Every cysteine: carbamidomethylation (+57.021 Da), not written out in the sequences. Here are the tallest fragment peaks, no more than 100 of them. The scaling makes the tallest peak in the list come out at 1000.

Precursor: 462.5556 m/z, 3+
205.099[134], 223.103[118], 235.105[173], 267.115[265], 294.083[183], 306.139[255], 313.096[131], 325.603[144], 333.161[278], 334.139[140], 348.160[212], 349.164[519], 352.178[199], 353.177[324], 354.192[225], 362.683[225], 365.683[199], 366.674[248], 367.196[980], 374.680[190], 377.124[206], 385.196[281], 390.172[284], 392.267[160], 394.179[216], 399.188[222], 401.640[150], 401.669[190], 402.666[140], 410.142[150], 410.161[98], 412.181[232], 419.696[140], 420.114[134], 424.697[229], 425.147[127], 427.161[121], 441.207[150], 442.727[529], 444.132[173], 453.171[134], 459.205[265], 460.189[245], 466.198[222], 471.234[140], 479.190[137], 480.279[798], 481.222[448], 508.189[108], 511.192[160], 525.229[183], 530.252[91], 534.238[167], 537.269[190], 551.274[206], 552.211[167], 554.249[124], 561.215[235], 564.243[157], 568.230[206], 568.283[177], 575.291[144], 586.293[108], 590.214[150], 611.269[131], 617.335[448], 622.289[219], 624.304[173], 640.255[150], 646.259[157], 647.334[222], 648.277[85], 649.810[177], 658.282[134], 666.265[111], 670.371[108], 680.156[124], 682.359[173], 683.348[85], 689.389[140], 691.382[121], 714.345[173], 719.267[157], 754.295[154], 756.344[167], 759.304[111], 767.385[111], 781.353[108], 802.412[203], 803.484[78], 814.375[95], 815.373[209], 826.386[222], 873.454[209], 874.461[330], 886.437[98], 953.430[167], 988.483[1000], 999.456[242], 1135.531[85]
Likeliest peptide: SYFDANAHLGYK - 0.99
Calculated mass: 1384.6412 Da | Bonds covered: 8 of 11 | Order not fixed by the main ion series: N6-A7, G10-K12
Fragment matches: 367.20: y3, 480.28: y4, 617.34: y5, 802.41: y7, 873.45: y8, 988.48: y9, 1135.53: y10, 568.28: y10^2, 649.81: y11^2, 611.27: b11-H2O^2, 334.14: int FDA, 394.18: int ANAH, 471.23: int HLGY

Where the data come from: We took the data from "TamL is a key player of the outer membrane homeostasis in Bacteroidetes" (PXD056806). Organism: Flavobacterium johnsoniae. Digestion: trypsin. Note that the instrument was timsTOF Pro.